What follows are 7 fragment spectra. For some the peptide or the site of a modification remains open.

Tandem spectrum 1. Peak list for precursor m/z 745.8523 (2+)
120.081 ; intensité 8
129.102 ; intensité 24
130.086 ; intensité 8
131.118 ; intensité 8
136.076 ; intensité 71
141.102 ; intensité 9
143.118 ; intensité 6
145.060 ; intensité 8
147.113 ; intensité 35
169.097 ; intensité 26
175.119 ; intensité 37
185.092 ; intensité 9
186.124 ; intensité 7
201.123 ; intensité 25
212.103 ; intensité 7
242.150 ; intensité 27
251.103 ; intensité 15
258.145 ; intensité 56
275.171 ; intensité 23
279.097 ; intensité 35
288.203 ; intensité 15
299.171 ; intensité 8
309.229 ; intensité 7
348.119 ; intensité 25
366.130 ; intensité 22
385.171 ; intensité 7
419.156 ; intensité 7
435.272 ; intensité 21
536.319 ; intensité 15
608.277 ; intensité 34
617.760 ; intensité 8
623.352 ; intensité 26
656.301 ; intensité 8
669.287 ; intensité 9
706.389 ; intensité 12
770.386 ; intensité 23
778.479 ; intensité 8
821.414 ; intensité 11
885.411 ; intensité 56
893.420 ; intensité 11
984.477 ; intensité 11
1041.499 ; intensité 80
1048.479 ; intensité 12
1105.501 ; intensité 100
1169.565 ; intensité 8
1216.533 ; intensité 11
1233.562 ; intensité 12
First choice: SGLQGYDM(+15.99)STFIR, 0.99
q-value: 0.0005 | Source protein: Phosphatidylinositol-binding clathrin assembly protein (PICALM, Q13492) | Protein's organism: Homo sapiens
Marked peaks: 120.081 F immonium; 136.076 Y immonium; 145.060 b2; 175.119 y1; 242.150 int. LQ; 251.103 int. YD-CO; 258.145 b3; 279.097 int. YD; 288.203 y2; 299.171 int. GLQ; 435.272 y3; 536.319 y4; 608.277 y10-H2O^2; 623.352 y5; 706.389 y6-CH4SO; 770.386 y6; 821.414 y7-CH4SO; 885.411 y7; 984.477 y8-CH4SO; 1041.499 y9-CH4SO; 1048.479 y8; 1105.501 y9; 1169.565 y10-CH4SO; 1216.533 y10-NH3; 1233.562 y10

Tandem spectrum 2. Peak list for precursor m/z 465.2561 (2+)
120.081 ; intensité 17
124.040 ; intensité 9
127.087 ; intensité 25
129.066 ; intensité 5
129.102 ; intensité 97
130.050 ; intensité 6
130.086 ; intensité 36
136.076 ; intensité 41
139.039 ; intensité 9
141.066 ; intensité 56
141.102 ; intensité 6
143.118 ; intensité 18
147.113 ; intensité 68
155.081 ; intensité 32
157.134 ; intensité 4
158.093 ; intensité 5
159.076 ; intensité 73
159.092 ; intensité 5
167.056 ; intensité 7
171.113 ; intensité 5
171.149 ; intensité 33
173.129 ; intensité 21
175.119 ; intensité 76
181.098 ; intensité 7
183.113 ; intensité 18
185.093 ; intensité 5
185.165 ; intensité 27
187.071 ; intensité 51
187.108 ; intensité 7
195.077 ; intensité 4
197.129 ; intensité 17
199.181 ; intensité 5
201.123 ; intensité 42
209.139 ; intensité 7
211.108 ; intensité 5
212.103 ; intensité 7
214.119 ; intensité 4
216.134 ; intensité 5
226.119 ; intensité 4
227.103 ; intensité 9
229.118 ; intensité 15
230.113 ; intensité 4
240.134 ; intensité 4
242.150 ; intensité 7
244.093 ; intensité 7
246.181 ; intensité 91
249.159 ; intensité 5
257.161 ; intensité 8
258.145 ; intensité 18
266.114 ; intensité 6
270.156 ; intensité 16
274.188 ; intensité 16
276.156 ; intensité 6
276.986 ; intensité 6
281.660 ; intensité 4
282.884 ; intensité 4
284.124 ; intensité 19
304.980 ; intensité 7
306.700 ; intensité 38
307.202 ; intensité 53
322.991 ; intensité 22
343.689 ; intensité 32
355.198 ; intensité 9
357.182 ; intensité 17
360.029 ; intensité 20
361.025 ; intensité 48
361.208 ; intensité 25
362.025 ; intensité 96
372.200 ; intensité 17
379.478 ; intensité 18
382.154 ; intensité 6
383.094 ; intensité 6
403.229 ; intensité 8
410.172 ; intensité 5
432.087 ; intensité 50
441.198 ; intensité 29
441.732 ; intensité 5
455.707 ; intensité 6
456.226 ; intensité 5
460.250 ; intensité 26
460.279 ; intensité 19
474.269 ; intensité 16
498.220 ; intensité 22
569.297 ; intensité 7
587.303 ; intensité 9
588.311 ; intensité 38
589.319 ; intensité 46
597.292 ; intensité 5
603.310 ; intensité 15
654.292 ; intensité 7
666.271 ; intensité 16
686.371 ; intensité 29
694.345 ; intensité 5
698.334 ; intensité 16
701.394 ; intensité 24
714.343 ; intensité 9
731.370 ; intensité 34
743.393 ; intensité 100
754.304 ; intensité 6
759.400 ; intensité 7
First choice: EVIQGEVR, 0.90
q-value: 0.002 | Source protein: Centrosome-associated protein CEP250 (CEP250, Q9BV73) | Protein's organism: Homo sapiens
Marked peaks: 158.093 y1-NH3; 175.119 y1; 201.123 a2; 211.108 b2-H2O; 229.118 b2; 257.161 y2-NH3; 274.188 y2; 403.229 y3; 460.250 y4; 588.311 y5; 701.394 y6

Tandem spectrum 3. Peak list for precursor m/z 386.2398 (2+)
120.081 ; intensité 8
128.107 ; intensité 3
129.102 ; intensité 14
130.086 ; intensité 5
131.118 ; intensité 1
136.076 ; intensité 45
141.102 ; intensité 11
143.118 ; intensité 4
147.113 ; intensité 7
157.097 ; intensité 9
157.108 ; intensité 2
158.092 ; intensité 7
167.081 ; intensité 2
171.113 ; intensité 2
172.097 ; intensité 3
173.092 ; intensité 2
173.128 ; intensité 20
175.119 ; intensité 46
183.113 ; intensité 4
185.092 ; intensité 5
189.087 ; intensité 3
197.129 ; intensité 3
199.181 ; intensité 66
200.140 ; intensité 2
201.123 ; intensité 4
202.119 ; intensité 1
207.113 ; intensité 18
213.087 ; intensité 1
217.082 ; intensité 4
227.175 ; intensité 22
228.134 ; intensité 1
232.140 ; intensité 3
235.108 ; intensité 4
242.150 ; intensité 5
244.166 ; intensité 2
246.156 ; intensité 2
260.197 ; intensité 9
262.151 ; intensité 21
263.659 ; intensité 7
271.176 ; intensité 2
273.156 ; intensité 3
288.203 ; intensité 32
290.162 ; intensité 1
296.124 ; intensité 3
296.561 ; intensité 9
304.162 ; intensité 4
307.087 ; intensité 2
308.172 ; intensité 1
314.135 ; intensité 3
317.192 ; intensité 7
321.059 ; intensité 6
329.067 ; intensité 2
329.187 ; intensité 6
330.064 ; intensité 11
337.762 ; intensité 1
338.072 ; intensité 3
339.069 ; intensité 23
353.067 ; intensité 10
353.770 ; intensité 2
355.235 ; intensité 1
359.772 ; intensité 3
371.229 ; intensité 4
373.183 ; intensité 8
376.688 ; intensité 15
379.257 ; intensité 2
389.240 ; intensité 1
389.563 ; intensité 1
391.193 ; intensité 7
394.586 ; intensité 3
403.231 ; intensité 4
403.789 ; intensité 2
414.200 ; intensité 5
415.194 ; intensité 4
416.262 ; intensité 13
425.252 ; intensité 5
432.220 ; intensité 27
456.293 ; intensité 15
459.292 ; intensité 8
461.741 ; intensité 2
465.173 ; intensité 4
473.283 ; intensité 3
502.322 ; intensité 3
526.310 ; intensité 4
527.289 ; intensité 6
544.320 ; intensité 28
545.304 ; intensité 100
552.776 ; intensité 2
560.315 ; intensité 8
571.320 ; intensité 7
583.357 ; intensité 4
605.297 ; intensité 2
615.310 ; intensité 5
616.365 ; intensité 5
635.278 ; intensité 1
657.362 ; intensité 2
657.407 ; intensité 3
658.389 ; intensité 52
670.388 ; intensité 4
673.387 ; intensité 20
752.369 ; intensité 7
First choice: IIDAALR, 0.35 / LLELAGR, 0.15
The evidence is split between these peptides.
Marked peaks, assuming the first: 157.108 y1-H2O; 158.092 y1-NH3; 175.119 y1; 199.181 a2; 227.175 b2; 271.176 y2-NH3; 273.156 y5^2; 288.203 y2; 527.289 y5-H2O; 545.304 y5; 658.389 y6

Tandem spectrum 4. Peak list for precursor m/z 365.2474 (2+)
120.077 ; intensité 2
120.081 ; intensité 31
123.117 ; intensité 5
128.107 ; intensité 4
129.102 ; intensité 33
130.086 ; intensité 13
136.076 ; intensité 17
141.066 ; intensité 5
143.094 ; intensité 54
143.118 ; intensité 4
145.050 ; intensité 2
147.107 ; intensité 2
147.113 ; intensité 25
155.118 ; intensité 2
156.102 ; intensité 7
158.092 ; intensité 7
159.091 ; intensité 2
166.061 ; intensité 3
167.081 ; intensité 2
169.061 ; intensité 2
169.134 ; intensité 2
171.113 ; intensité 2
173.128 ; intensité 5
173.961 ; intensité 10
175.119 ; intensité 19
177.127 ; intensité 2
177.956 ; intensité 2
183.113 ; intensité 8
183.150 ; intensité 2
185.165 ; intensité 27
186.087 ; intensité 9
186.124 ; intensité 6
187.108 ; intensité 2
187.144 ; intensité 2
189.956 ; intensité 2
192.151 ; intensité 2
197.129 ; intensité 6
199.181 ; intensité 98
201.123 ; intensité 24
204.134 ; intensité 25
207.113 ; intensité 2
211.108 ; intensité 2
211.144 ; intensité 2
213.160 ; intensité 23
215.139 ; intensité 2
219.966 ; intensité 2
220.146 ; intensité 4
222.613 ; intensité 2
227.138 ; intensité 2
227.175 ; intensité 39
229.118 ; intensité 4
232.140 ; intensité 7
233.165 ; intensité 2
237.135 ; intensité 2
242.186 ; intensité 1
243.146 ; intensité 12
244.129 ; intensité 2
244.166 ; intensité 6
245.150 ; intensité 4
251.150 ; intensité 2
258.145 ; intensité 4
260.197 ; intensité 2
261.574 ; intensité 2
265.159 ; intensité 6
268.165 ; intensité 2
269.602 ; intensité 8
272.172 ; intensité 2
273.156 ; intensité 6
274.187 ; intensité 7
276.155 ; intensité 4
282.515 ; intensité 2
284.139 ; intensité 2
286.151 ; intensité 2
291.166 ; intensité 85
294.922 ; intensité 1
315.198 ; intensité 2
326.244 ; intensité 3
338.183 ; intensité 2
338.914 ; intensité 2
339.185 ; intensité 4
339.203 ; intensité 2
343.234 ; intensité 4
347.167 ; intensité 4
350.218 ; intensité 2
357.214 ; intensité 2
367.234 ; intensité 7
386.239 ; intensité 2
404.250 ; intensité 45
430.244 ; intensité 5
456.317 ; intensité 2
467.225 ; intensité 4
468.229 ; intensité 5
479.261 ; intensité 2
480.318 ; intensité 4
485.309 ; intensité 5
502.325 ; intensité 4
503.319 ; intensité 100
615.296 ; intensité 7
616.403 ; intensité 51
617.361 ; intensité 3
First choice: ILVLSGK, 0.99
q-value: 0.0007
Marked peaks: 129.102 y1-H2O; 130.086 y1-NH3; 147.113 y1; 173.128 int. LS-CO; 183.113 int. LS-H2O; 185.165 int. LV-CO; 186.124 y2-H2O; 187.108 y2-NH3; 199.181 a2; 201.123 int. LS; 204.134 y2; 213.160 int. LV; 227.175 b2; 258.145 int. LSG; 273.156 y3-H2O; 291.166 y3; 326.244 b3; 357.214 int. VLSG; 386.239 y4-H2O; 404.250 y4; 485.309 y5-H2O; 503.319 y5; 616.403 y6

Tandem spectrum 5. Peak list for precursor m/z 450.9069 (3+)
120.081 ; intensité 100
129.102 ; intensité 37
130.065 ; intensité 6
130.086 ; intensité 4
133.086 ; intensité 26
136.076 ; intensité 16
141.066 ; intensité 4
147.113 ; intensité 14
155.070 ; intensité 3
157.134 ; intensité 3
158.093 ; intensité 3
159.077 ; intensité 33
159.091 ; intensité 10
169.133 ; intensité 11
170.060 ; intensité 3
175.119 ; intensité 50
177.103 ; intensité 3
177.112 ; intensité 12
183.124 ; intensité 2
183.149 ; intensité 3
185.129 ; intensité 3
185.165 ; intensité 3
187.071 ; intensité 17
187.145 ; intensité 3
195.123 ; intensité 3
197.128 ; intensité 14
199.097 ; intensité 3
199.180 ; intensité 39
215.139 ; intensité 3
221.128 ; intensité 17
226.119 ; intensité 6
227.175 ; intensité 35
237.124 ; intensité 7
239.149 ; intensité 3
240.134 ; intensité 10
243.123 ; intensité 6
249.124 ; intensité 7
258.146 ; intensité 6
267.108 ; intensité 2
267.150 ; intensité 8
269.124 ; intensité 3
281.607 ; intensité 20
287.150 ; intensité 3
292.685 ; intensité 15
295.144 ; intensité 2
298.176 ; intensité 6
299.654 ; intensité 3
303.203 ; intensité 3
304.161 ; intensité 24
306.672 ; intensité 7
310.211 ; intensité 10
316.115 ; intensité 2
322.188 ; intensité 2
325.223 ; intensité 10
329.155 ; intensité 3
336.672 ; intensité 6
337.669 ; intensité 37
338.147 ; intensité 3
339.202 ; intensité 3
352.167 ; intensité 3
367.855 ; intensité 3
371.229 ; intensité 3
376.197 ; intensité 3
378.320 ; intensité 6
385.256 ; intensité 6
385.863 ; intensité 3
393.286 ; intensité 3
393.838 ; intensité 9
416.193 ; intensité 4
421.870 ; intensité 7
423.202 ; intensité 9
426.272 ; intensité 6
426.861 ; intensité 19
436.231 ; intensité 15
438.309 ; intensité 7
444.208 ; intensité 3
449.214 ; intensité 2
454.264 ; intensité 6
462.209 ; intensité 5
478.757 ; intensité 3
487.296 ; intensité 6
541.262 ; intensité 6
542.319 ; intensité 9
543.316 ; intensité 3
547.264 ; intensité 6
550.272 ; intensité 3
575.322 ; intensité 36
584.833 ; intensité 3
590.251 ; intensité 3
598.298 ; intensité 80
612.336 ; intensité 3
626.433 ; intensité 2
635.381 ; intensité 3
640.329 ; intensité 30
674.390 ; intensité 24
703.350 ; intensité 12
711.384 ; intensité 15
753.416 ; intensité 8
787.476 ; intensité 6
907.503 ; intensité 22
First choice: DAEKPVLFFER, 0.99
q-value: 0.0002 | Source protein: Deoxycytidine kinase (DCK, P27707) | Protein's organism: Homo sapiens
Marked peaks: 120.081 F immonium; 158.093 y1-NH3; 159.077 a2; 175.119 y1; 187.071 b2; 226.119 y3^2; 299.654 y4^2; 304.161 y2; 310.211 int. PVL; 316.115 b3; 325.223 int. KPV; 438.309 int. KPVL; 444.208 b4; 454.264 int. EKPV; 541.262 b5; 598.298 y4; 612.336 a6; 640.329 b6; 711.384 y5; 753.416 b7; 907.503 y7

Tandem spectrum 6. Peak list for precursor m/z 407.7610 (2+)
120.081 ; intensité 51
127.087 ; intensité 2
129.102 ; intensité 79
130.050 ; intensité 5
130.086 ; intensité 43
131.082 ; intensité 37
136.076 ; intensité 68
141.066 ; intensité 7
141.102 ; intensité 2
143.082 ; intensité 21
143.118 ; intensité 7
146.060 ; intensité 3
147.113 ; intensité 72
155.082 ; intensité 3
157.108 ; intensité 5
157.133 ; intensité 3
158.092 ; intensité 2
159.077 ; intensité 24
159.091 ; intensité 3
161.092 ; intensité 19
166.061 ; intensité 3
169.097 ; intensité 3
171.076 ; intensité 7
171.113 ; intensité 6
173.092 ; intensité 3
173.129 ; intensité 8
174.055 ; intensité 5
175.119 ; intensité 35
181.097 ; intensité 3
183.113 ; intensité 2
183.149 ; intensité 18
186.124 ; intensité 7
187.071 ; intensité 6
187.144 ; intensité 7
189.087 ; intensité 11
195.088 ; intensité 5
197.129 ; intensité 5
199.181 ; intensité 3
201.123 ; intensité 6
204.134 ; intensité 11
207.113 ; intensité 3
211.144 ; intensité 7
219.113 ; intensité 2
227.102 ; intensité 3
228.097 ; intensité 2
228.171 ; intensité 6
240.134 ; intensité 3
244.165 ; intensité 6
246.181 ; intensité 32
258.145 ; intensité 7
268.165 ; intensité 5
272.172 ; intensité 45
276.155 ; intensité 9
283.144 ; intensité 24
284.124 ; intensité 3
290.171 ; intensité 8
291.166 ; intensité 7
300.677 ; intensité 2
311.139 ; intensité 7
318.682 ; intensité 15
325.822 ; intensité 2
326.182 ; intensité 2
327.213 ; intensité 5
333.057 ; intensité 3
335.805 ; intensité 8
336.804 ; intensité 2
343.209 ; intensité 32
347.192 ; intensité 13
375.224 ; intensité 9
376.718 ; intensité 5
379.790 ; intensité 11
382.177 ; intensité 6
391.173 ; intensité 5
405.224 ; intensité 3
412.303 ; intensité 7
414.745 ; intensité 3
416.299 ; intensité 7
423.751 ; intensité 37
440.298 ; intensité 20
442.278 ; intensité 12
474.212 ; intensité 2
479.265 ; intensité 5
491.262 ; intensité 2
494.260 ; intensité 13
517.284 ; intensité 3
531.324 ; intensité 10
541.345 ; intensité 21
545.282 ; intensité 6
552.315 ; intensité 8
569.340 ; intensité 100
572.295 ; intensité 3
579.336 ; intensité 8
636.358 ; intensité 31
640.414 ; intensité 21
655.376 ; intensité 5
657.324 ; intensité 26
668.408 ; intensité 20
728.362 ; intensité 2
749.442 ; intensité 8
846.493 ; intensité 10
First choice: VRALEVK, 0.65
Marked peaks: 129.102 y1-H2O; 130.086 y1-NH3; 147.113 y1; 228.171 y2-H2O; 246.181 y2; 327.213 b3; 375.224 y3; 412.303 a4; 440.298 b4; 541.345 a5; 552.315 b5-NH3; 569.340 b5; 640.414 a6; 668.408 b6

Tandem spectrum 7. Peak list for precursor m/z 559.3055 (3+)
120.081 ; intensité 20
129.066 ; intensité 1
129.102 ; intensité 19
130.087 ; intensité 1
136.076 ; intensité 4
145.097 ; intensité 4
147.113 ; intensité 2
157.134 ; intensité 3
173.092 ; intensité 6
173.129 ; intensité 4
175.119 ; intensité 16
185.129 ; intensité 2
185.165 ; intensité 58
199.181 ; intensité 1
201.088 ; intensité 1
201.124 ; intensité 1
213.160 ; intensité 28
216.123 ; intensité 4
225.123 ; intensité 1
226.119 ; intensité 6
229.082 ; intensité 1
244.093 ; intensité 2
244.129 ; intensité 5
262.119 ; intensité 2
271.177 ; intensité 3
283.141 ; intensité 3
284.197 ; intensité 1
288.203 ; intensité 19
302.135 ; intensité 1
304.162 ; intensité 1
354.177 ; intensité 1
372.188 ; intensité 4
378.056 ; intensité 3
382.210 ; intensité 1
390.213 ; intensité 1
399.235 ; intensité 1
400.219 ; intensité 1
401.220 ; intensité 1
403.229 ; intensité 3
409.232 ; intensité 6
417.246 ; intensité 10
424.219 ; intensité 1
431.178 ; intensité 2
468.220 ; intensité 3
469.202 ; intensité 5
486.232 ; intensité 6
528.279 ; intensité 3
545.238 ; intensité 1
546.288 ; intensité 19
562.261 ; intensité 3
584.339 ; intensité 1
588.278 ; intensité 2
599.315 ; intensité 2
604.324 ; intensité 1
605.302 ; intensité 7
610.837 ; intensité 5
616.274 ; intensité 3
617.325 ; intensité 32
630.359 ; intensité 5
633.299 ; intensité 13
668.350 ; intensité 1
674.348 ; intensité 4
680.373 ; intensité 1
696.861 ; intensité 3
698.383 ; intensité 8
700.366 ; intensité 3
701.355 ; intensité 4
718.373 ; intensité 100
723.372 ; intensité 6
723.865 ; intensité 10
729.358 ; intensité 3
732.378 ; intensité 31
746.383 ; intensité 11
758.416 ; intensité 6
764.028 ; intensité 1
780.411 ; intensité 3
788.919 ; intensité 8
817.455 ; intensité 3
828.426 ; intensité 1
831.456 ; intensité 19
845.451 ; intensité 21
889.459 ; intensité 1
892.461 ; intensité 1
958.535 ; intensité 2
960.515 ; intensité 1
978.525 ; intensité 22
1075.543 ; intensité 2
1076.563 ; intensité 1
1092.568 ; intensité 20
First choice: VLAGDKNFITAEELR, 0.99
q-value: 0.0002 | Source protein: Alpha-actinin-4 (ACTN4, O43707) | Protein's organism: Homo sapiens
Marked peaks: 120.081 F immonium; 129.066 int. AG; 145.097 int. TA-CO; 157.134 int. LA-CO; 173.092 int. TA; 175.119 y1; 185.129 int. LA; 185.165 a2; 201.088 int. AE; 213.160 b2; 244.093 int. AGD; 244.129 int. DK; 262.119 int. NF; 271.177 y2-NH3; 284.197 b3; 288.203 y2; 302.135 int. TAE; 372.188 int. AGDK; 390.213 int. KNF; 399.235 y3-H2O; 400.219 y3-NH3; 417.246 y3; 431.178 int. TAEE; 528.279 y4-H2O; 546.288 y4; 584.339 b6; 599.315 y5-H2O; 610.837 y10^2; 617.325 y5; 668.350 y11^2; 680.373 b7-H2O; 696.861 y12^2; 698.383 b7; 700.366 y6-H2O; 718.373 y6; 723.372 y13-H2O^2; 723.865 y13-NH3^2; 732.378 y13^2; 780.411 y14-NH3^2; 788.919 y14^2; 817.455 a8; 828.426 b8-NH3; 831.456 y7; 845.451 b8; 958.535 b9; 960.515 y8-H2O; 978.525 y8; 1075.543 y9-NH3; 1092.568 y9

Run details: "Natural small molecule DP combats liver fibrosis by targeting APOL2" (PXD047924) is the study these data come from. Organism of origin: Homo sapiens. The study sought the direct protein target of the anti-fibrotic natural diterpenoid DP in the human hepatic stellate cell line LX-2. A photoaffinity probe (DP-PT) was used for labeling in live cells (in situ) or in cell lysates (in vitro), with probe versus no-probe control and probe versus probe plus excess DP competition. Sample details: strain: LX-2; material: hepatic stellate cell lysate (in vitro labeling); comparison: 10 µM DP-PT probe versus no-probe control. Cleavage enzyme: trypsin. Fragmentation by HCD; spectra measured on Q Exactive.